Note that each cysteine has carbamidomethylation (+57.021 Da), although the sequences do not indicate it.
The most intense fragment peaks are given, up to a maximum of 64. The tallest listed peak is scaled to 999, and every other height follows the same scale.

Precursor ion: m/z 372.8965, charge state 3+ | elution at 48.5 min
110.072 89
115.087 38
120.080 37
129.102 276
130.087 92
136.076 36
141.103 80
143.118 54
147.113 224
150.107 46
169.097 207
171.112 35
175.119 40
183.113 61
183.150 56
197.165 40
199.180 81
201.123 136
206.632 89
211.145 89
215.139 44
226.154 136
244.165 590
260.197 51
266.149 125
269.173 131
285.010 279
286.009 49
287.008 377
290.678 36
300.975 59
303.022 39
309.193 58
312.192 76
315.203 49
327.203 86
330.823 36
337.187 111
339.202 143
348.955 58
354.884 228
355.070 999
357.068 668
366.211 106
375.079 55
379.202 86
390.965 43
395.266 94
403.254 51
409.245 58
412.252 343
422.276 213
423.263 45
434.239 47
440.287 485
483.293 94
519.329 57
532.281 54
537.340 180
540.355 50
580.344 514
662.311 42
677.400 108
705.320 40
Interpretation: KTPLPPAPAPK
Confidence: confident, 99%
Mods: none; Chemical formula: C53H89N13O13; Bond coverage: 8 of 10; Termini: one end was not made by the enzyme; Order not shown by the fragments: K1-P3
Peak labels:
- y1-H2O, 129.102
- y1-NH3, 130.087
- y1, 147.113
- y4++, 206.632
- y2-H2O, 226.154
- y2, 244.165
- internal PPA, 266.149
- b5++, 269.173
- y6++, 290.678
- b3-H2O, 309.193
- internal TPL, 312.192
- y3, 315.203
- b3, 327.203
- internal PAPA, 337.187
- y7++, 339.202
- internal TPLP, 409.245
- y4, 412.252
- b4-H2O, 422.276
- b4-NH3, 423.263
- internal PPAPA, 434.239
- b4, 440.287
- y5, 483.293
- b5-H2O, 519.329
- b5, 537.340
- y6, 580.344
- y7, 677.400

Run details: Material from Saccharomyces cerevisiae was analysed. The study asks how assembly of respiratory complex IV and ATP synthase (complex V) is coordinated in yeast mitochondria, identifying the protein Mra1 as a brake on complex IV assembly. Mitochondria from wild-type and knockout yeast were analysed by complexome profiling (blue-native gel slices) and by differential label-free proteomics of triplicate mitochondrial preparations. Recorded for this sample: material: mitochondria. The protease here was trypsin. The instrument in this experiment was Orbitrap Exploris 480.